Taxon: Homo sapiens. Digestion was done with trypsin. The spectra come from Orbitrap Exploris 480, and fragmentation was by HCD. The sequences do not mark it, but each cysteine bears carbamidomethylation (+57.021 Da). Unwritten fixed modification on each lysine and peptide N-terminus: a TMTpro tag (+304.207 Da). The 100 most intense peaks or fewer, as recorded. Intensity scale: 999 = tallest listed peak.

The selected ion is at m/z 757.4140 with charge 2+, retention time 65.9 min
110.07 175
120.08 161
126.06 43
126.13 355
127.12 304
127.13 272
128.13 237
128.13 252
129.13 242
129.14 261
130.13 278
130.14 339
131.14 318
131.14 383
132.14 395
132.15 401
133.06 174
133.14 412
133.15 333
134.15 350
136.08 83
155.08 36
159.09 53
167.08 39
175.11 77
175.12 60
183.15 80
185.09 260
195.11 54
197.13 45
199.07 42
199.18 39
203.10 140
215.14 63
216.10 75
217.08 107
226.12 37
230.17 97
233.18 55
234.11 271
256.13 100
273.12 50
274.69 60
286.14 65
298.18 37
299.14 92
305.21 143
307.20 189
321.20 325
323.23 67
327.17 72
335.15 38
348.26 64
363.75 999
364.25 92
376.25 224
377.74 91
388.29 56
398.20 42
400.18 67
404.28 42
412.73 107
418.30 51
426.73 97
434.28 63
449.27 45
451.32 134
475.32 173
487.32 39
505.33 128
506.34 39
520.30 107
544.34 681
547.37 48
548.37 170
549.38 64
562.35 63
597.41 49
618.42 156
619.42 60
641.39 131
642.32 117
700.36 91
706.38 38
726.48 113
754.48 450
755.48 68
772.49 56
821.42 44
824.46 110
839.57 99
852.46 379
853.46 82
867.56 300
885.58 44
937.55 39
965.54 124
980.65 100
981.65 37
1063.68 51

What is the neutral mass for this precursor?
1512.813 Da, i.e. (m/z − 1.00728) × 2.

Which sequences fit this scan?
{"AVS(ph)PLLLTTTN": "99%"}

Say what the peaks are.
reporter ion: 126.13
reporter ion: 127.12
reporter ion: 127.13
reporter ion: 128.13
reporter ion: 128.13
reporter ion: 129.13
reporter ion: 129.14
reporter ion: 130.13
reporter ion: 130.14
reporter ion: 131.14
reporter ion: 131.14
reporter ion: 132.14
reporter ion: 132.15
reporter ion: 133.14
reporter ion: 133.15
reporter ion: 134.15
y2-H2O: 216.10
y2-NH3: 217.08
y2: 234.11
cleaved tag: 305.21
y3: 335.15
a1: 348.26
b1: 376.25
b2: 475.32
b3-H3PO4: 544.34
b4-H3PO4: 641.39
b3: 642.32
b5-H3PO4: 754.48
b5-H3PO4 isotope: 755.48
a5: 824.46
b5: 852.46
b5 isotope: 853.46
b6-H3PO4: 867.56
a6: 937.55
b6: 965.54
b7-H3PO4: 980.65
b7-H3PO4 isotope: 981.65